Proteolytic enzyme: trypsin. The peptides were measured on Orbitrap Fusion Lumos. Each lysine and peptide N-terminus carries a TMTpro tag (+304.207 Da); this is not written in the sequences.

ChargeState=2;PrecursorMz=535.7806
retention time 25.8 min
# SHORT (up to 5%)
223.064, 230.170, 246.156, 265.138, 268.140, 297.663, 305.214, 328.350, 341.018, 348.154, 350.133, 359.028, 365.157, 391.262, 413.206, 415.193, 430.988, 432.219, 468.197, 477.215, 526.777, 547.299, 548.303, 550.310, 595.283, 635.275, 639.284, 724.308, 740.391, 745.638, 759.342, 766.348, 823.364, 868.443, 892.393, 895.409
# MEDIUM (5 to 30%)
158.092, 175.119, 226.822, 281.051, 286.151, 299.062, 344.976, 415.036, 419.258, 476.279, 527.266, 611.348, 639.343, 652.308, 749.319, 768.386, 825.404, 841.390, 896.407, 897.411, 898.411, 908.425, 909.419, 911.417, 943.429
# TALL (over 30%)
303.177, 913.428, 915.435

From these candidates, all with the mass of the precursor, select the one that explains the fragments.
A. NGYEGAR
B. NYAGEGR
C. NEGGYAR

The answer is A, NGYEGAR. Looking at matched b and y ions, we get 11 for A, 3 for B and 6 for C.

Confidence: high, 99%
Peaks accounted for:
y1-NH3: 158.092
y1: 175.119
y2: 246.156
y3-NH3: 286.151
y3: 303.177
cleaved tag: 305.214
int. GYE: 350.133
a1: 391.262
y4-NH3: 415.193
b1: 419.258
y4: 432.219
b2: 476.279
p-H2O^2: 526.777
p-NH3^2: 527.266
y5: 595.283
a3: 611.348
y6-NH3: 635.275
b3: 639.343
y6: 652.308
a4: 740.391
b4: 768.386
b5: 825.404